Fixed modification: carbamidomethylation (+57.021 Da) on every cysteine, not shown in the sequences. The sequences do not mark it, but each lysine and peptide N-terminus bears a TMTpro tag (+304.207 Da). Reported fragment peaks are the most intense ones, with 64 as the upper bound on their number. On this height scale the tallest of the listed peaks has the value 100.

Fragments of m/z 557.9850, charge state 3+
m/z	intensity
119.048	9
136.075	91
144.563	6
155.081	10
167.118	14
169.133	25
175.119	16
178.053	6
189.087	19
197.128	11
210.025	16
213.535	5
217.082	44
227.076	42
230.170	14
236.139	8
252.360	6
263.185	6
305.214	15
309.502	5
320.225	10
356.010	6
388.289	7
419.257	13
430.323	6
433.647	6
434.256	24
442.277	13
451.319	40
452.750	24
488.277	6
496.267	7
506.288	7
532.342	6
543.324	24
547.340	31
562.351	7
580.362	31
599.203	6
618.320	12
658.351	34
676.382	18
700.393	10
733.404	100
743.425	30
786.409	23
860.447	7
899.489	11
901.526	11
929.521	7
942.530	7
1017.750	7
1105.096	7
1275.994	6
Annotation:
- y1, 451.319
- y2, 580.362
- y3, 743.425
- b1, 434.256
- b2, 547.340
- b3, 676.382
- b4, 733.404
- b6, 929.521
- y2-H2O, 562.351
- a6, 901.526
- int. GP, 155.081
- int. PV-CO, 169.133
- int. PV, 197.128
- imm. Y, 136.075
- intact tag, 305.214
Rank 1: ELEGPVYEK (prob. 0.99)
Chemical formula: C64[13C]14H124N12[15N]4O23; Backbone bonds with an ion: 7 of 8; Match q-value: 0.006; Source protein: SLIT-ROBO Rho GTPase activating protein 3 (Srgap3, A0A8I6GHT9); Position in protein: 704-712; Taxon: Rattus norvegicus; Precursor neutral mass: 1670.933 Da

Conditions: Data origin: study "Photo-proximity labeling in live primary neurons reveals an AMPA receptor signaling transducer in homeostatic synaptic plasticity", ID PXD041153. Species of origin: Rattus norvegicus. Recorded for this sample: material: primary neurons. The protein sample was treated with trypsin for digestion. Data acquired on Orbitrap Exploris 480. Peaks come from MaxQuant's processed lists, in which most multiply charged fragments are given as 1+.